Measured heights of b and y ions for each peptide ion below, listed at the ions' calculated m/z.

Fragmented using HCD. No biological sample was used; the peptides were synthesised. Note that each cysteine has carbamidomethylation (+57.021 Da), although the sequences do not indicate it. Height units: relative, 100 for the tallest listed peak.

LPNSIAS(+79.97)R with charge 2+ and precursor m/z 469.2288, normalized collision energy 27
add_peak(175.119, 19) y1
add_peak(211.144, 67) b2
add_peak(325.187, 20) b3
add_peak(342.117, 5) y2
add_peak(412.219, 49) b4
add_peak(412.687, 100) y7++
add_peak(525.303, 12) b5
add_peak(526.238, 7) y4
add_peak(613.271, 15) y5
add_peak(727.313, 21) y6
add_peak(824.366, 23) y7

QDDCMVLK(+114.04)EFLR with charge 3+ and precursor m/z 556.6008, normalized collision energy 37
add_peak(175.119, 40) y1
add_peak(244.093, 6) b2
add_peak(288.203, 20) y2
add_peak(359.120, 17) b3
add_peak(403.730, 8) y5++
add_peak(435.271, 46) y3
add_peak(460.272, 10) y6++
add_peak(519.150, 13) b4
add_peak(564.314, 100) y4
add_peak(650.191, 9) b5
add_peak(806.452, 69) y5
add_peak(919.536, 61) y6
add_peak(1018.604, 15) y7
add_peak(1149.645, 7) y8

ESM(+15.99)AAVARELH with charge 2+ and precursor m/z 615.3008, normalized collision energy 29
add_peak(156.077, 100) y1
add_peak(217.082, 4) b2
add_peak(269.161, 19) y2
add_peak(362.709, 1) y6++
add_peak(364.117, 12) b3
add_peak(398.227, 3) y7++
add_peak(433.746, 4) y8++
add_peak(435.154, 6) b4
add_peak(481.224, 2) b9++
add_peak(506.192, 7) b5
add_peak(507.263, 23) y9++
add_peak(550.779, 16) y10++
add_peak(554.305, 9) y4
add_peak(605.260, 2) b6
add_peak(625.342, 36) y5
add_peak(724.410, 29) y6
add_peak(795.447, 25) y7
add_peak(832.398, 1) b8
add_peak(866.484, 21) y8
add_peak(961.441, 7) b9
add_peak(1013.520, 2) y9
add_peak(1074.525, 19) b10

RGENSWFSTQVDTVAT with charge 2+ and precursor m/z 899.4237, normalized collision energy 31
add_peak(120.066, 13) y1
add_peak(191.103, 14) y2
add_peak(290.171, 4) y3
add_peak(457.215, 8) b4
add_peak(482.717, 8) b8++
add_peak(533.241, 8) b9++
add_peak(544.247, 13) b5
add_peak(597.270, 39) b10++
add_peak(646.805, 46) b11++
add_peak(704.318, 11) b12++
add_peak(730.327, 71) b6
add_peak(754.842, 41) b13++
add_peak(877.395, 100) b7
add_peak(964.427, 40) b8
add_peak(1065.475, 41) b9
add_peak(1193.533, 80) b10
add_peak(1292.602, 36) b11
add_peak(1407.629, 27) b12
add_peak(1508.676, 17) b13
add_peak(1607.745, 6) b14

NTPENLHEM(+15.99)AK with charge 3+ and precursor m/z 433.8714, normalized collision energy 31
add_peak(147.113, 30) y1
add_peak(216.098, 49) b2
add_peak(218.150, 19) y2
add_peak(313.151, 1) b3
add_peak(316.147, 23) y5++
add_peak(365.185, 28) y3
add_peak(372.689, 13) y6++
add_peak(429.711, 22) y7++
add_peak(468.215, 1) b8++
add_peak(494.228, 100) y4
add_peak(542.758, 99) y9++
add_peak(593.282, 3) y10++
add_peak(631.287, 67) y5
add_peak(744.371, 17) y6
add_peak(858.414, 30) y7
add_peak(935.422, 3) b8
add_peak(987.456, 15) y8

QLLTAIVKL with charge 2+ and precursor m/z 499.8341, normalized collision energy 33
add_peak(132.102, 18) y1
add_peak(242.150, 24) b2
add_peak(260.197, 100) y2
add_peak(322.721, 3) y6++
add_peak(355.234, 10) b3
add_peak(359.265, 37) y3
add_peak(434.287, 13) b8++
add_peak(472.349, 22) y4
add_peak(527.319, 6) b5
add_peak(543.386, 40) y5
add_peak(640.403, 4) b6
add_peak(644.434, 52) y6
add_peak(757.518, 45) y7
add_peak(870.602, 6) y8

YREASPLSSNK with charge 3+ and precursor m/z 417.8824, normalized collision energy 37
add_peak(147.113, 17) y1
add_peak(225.111, 3) b3++
add_peak(260.629, 2) b4++
add_peak(261.156, 31) y2
add_peak(304.145, 9) b5++
add_peak(320.172, 18) b2
add_peak(323.182, 9) y6++
add_peak(348.188, 24) y3
add_peak(352.672, 8) b6++
add_peak(435.220, 81) y4
add_peak(449.214, 30) b3
add_peak(520.251, 30) b4
add_peak(548.304, 26) y5
add_peak(607.283, 100) b5
add_peak(645.357, 10) y6
add_peak(817.420, 1) b7

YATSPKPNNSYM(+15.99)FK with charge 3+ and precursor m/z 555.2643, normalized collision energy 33
add_peak(147.113, 19) y1
add_peak(235.108, 77) b2
add_peak(294.181, 28) y2
add_peak(336.155, 6) b3
add_peak(441.217, 17) y3
add_peak(508.729, 24) y8++
add_peak(572.776, 19) y9++
add_peak(604.280, 10) y4
add_peak(612.288, 4) b11++
add_peak(621.303, 79) y10++
add_peak(664.819, 34) y11++
add_peak(691.312, 11) y5
add_peak(715.343, 55) y12++
add_peak(750.861, 37) y13++
add_peak(805.355, 7) y6
add_peak(919.398, 5) y7
add_peak(1016.451, 100) y8
add_peak(1144.546, 6) y9
add_peak(1241.598, 6) y10

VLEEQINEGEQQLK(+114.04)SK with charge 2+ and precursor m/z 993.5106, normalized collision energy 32
add_peak(147.113, 4) y1
add_peak(213.160, 53) b2
add_peak(234.145, 34) y2
add_peak(342.202, 30) b3
add_peak(471.245, 22) b4
add_peak(476.283, 57) y3
add_peak(589.367, 36) y4
add_peak(599.304, 32) b5
add_peak(637.820, 3) y10++
add_peak(694.362, 3) y11++
add_peak(712.388, 13) b6
add_peak(717.425, 19) y5
add_peak(758.392, 4) y12++
add_peak(826.430, 5) b7
add_peak(845.484, 22) y6
add_peak(955.473, 9) b8
add_peak(974.527, 13) y7
add_peak(1031.548, 81) y8
add_peak(1160.591, 44) y9
add_peak(1274.634, 100) y10
add_peak(1387.718, 40) y11
add_peak(1515.776, 8) y12
add_peak(1644.819, 6) y13

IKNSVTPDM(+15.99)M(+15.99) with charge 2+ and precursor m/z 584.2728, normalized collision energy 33
add_peak(166.053, 57) y1
add_peak(242.186, 11) b2
add_peak(313.089, 26) y2
add_peak(356.229, 8) b3
add_peak(428.116, 11) y3
add_peak(443.261, 4) b4
add_peak(501.750, 2) b9++
add_peak(525.168, 100) y4
add_peak(542.330, 12) b5
add_peak(626.216, 39) y5
add_peak(643.377, 23) b6
add_peak(855.457, 7) b8
add_peak(1002.492, 6) b9
add_peak(1054.454, 4) y9

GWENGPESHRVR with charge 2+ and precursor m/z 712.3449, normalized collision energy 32
add_peak(175.119, 64) y1
add_peak(244.108, 63) b2
add_peak(274.187, 17) y2
add_peak(373.151, 9) b3
add_peak(430.288, 6) y3
add_peak(440.741, 16) y7++
add_peak(469.252, 38) y8++
add_peak(487.194, 6) b4
add_peak(526.273, 100) y9++
add_peak(544.215, 9) b5
add_peak(567.347, 8) y4
add_peak(590.794, 34) y10++
add_peak(654.379, 38) y5
add_peak(880.475, 8) y7
add_peak(937.496, 13) y8
add_peak(994.401, 5) b9
add_peak(1051.539, 12) y9
add_peak(1150.502, 16) b10
add_peak(1180.582, 8) y10
add_peak(1249.571, 24) b11

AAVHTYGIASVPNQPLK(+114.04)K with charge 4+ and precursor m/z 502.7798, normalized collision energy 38
add_peak(143.081, 4) b2
add_peak(147.113, 15) y1
add_peak(242.150, 2) b3
add_peak(300.197, 6) y4++
add_peak(379.209, 18) b4
add_peak(389.251, 40) y2
add_peak(407.216, 2) b8++
add_peak(421.248, 1) y6++
add_peak(442.735, 2) b9++
add_peak(469.775, 38) y7++
add_peak(480.257, 22) b5
add_peak(486.251, 1) b10++
add_peak(502.335, 20) y3
add_peak(599.388, 100) y4
add_peak(641.333, 1) b13++
add_peak(643.320, 12) b6
add_peak(646.358, 1) y17+++
add_peak(700.341, 76) b7
add_peak(727.446, 6) y5
add_peak(813.425, 28) b8
add_peak(841.489, 17) y6
add_peak(884.462, 12) b9
add_peak(938.542, 20) y7
add_peak(971.495, 7) b10

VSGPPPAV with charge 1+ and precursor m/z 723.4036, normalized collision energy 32
add_peak(244.129, 2) b3
add_peak(286.176, 12) y3
add_peak(341.182, 8) b4
add_peak(383.229, 100) y4
add_peak(438.235, 12) b5
add_peak(480.282, 70) y5
add_peak(537.303, 21) y6
add_peak(606.325, 8) b7
add_peak(624.335, 6) y7